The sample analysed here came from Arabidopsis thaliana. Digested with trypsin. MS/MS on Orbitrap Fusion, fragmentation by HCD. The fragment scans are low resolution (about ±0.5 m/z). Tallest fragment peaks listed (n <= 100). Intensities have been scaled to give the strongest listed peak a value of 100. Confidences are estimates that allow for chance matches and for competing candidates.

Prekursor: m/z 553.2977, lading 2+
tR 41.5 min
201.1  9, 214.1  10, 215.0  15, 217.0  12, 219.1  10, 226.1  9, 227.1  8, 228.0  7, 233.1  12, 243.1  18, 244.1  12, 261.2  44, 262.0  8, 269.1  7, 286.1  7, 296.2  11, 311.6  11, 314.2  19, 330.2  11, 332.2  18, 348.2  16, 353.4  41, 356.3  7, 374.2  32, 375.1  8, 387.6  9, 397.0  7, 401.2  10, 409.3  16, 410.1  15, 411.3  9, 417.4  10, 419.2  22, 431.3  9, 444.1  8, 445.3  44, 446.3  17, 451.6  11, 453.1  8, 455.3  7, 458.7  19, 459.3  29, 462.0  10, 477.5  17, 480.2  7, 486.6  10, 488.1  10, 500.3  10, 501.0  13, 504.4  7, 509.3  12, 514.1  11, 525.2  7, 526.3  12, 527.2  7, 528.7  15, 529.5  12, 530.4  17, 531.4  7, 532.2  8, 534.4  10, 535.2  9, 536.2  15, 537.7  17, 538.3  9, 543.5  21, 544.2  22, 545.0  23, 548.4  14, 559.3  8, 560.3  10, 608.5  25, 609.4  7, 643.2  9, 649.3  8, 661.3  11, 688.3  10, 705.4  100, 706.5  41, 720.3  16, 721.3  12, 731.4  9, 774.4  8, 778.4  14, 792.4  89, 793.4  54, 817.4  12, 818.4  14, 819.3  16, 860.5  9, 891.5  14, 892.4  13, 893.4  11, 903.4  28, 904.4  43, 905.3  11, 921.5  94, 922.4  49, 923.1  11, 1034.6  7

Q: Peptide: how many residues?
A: It contains 10 residues.

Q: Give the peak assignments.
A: 705.4 [y_6]; 921.5 [y_8]; 792.4 [y_7]; 793.4 [y_7 13C]; 922.4 [y_8 13C]; 445.3 [y_4]; 261.2 [y_2]; 904.4 [y_8-NH3]; 706.5 [y_6 13C]; 353.4 [y_6 2+]; 374.2 [y_3]; 608.5 [y_5]; 544.2 [prec-H2O 2+]; 314.2 [b_3]; 243.1 [y_2-H2O]; 446.3 [y_4 13C]; 661.3 [b_6]; 905.3 [y_8-NH3 13C]; 296.2 [b_3-H2O]; 401.2 [b_4]; 688.3 [y_6-NH3]; 774.4 [y_7-H2O]; 375.1 [y_3 13C]; 1034.6 [y_9]; 480.2 [b_5-H2O]; 609.4 [y_5 13C]; 356.3 [y_3-H2O]; 286.1 [a_3]

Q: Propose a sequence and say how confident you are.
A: ALESPYALNK (0.99)